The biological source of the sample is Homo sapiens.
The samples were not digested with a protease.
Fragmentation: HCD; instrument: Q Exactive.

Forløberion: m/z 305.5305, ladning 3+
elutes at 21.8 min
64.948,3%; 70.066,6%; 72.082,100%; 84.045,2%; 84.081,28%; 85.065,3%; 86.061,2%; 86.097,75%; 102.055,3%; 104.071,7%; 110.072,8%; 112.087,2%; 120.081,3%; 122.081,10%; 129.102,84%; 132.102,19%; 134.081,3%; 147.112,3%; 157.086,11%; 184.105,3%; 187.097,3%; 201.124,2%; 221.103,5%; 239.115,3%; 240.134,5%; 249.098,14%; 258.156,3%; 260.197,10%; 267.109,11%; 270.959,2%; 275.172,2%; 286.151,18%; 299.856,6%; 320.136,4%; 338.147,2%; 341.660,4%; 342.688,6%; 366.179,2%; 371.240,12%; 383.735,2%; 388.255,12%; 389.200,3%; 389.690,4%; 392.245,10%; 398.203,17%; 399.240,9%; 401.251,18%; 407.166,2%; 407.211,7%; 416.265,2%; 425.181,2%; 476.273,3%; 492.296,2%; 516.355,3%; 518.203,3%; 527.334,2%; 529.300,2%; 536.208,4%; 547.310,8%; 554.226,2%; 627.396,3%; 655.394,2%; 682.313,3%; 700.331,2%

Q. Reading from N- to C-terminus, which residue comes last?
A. Leucine or isoleucine, i.e. L/I.

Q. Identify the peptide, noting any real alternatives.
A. RELKGAKL 0.95

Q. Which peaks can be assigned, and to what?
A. [(86.097, "immonium L/I"), (84.081, "immonium K-NH3"), (132.102, "y1"), (286.151, "b2"), (371.240, "a3"), (388.255, "y4"), (260.197, "y2"), (392.245, "b7^2"), (399.240, "b3"), (299.856, "precursor-NH3^3"), (102.055, "immonium E"), (627.396, "a6"), (516.355, "y5"), (258.156, "a2"), (655.394, "b6"), (527.334, "b4"), (84.045, "immonium E-H2O"), (383.735, "b7-NH3^2"), (112.087, "immonium R-NH3")]

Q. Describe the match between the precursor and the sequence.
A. Taking 305.5309 as the calculated m/z, the error equals -1.3 ppm.

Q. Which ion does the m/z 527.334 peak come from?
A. m/z 527.334 = b4; the first 4 residues (RELK), charge 1+.